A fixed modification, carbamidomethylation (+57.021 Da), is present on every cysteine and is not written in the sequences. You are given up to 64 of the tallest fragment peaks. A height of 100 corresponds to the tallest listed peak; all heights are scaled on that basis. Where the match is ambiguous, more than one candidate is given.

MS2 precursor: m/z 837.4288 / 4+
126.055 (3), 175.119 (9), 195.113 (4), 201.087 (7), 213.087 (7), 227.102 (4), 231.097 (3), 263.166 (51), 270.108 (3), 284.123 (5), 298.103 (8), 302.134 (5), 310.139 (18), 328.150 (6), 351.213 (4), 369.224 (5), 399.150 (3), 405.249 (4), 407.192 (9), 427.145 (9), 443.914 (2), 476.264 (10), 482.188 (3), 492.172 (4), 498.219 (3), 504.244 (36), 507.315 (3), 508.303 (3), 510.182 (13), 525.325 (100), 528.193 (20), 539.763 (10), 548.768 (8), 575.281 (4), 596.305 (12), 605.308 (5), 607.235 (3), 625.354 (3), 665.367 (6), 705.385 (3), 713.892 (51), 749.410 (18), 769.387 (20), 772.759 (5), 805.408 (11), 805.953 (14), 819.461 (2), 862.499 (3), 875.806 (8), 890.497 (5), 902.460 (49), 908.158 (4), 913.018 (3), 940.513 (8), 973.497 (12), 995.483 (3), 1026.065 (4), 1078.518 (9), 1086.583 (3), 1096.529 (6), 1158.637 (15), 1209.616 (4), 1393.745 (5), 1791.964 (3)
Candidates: {"[Gln->pyro-Glu]-QDAETPPPPDPPAPETLLAPPPLPSTPDPPRR": "90%"}
PTMs: cyclisation to pyroglutamate on the N-terminus; Formula: C151H232N38O48; Mass error: -0.6 ppm; From protein: Proline and serine-rich protein 2 (PROSER2, Q86WR7); Precursor neutral mass: 3345.686 Da; Residues the ladder does not order: Q1-A3, P8-D10, P11-A13, P14-E15, P21-D28, P29-R31
Labelled peaks: {"525.325": "y4", "713.892": "y13^2", "263.166": "y4^2", "504.244": "PPPPD internal", "528.193": "b5", "310.139": "PPD internal", "749.410": "y14^2", "1158.637": "y22^2", "805.953": "y15^2", "510.182": "b5-18", "476.264": "y13^3", "175.119": "y1", "407.192": "PPPD internal", "427.145": "b4", "298.103": "b3", "875.806": "y25^3", "940.513": "y27^3", "201.087": "AE internal", "213.087": "PD internal", "328.150": "ETP internal", "665.367": "y12^2", "284.123": "AET-18 internal", "302.134": "AET internal", "772.759": "y22^3", "405.249": "PPPL internal", "908.158": "y26^3", "1026.065": "y19^2", "227.102": "PE internal", "575.281": "PPDPPA internal", "351.213": "PPR internal", "195.113": "PP internal", "625.354": "PETLLA internal", "508.303": "y4-17", "231.097": "ET internal", "507.315": "y4-18", "862.499": "y16^2", "913.018": "y17^2", "498.219": "PSTPD internal", "607.235": "b6-18", "270.108": "a3", "705.385": "y13-17^2", "399.150": "a4", "443.914": "y12^3"}

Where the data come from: The sample was obtained from Homo sapiens. Digest: trypsin. Method used for fragmentation: HCD.